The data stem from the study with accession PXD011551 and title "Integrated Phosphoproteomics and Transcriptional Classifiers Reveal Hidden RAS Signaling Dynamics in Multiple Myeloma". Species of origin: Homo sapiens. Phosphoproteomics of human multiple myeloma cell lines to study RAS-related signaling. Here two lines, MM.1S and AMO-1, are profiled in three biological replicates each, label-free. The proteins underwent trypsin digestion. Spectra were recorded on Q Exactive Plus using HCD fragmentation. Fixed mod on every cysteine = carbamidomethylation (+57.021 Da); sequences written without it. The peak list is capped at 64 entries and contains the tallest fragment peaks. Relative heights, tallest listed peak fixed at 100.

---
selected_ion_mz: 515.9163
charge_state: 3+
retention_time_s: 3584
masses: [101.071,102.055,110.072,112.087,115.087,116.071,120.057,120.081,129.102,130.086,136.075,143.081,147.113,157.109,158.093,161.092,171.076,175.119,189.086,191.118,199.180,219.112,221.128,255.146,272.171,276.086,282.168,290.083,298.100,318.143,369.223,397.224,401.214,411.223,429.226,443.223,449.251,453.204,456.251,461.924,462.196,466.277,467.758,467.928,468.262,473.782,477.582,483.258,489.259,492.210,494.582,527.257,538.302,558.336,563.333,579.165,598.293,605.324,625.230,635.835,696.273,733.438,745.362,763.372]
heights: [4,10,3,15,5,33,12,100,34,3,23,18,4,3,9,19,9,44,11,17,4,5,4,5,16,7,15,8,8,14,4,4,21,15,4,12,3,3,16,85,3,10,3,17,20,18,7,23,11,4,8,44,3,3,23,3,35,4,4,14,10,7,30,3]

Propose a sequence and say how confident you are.
1. RM[Oxidation]S[Phospho]EGRGLPPPPR - 99%

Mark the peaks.
y1	175.119
y2	272.171
y3	369.223
y4	466.277
y5	563.333
y5++	282.168
y7	733.438
y9++	473.782
y10++	538.302
b8++	492.210
y1-H2O	157.109
y1-NH3	158.093
y2-NH3	255.146
y4-NH3	449.251
b8-H3PO4++	443.223
precursor-H3PO4+++	483.258
precursor-CH4SO+++	494.582
imm. E	102.055
imm. R-NH3	112.087

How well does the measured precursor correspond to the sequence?
From the calculated m/z, 515.9167, an error of -0.8 ppm follows.

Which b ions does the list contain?
b8.

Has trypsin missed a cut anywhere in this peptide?
The chain stayed uncut after R1 and R6, which makes 2.

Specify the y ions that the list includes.
y1, y2, y3, y4, y5, y7, y9 and y10.